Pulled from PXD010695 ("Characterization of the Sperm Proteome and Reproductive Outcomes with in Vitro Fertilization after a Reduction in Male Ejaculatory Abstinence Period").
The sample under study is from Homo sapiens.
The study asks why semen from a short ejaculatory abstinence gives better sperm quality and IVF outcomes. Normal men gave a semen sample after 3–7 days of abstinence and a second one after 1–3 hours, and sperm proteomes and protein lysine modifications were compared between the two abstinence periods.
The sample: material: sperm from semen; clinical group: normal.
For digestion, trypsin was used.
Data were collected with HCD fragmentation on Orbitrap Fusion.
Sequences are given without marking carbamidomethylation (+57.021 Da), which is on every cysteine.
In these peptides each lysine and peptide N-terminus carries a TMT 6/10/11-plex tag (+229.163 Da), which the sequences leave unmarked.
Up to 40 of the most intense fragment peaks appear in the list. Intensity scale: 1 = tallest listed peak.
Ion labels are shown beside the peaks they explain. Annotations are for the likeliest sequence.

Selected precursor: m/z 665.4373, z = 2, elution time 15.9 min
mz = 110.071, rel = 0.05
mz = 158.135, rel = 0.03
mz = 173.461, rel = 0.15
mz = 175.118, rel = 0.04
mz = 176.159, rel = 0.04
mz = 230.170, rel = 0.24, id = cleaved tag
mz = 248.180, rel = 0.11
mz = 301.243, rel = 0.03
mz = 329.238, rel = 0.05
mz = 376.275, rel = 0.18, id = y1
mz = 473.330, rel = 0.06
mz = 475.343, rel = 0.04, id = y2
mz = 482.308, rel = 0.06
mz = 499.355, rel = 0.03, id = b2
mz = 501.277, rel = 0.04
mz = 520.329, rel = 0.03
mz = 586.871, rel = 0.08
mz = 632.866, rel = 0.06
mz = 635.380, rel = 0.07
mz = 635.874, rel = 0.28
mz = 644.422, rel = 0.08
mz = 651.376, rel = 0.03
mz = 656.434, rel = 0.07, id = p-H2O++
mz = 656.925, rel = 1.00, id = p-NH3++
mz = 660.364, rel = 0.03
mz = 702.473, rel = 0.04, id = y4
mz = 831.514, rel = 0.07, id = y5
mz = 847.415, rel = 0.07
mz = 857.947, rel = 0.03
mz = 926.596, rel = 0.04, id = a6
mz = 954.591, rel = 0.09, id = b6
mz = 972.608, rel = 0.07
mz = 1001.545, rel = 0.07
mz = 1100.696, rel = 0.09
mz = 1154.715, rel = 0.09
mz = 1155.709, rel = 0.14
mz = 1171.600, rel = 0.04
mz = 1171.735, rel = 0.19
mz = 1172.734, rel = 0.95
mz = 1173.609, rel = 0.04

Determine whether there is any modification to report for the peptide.
No modification to report.

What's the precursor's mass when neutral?
1328.860 Da, obtained as 2 × (m/z − 1.00728).

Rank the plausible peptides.
LREQVVK (prob. 98%)

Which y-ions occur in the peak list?
y1, y2, y4 and y5.

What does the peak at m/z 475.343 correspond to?
m/z 475.343 corresponds to y2, i.e. the last 2 residues (VK), charge 1+.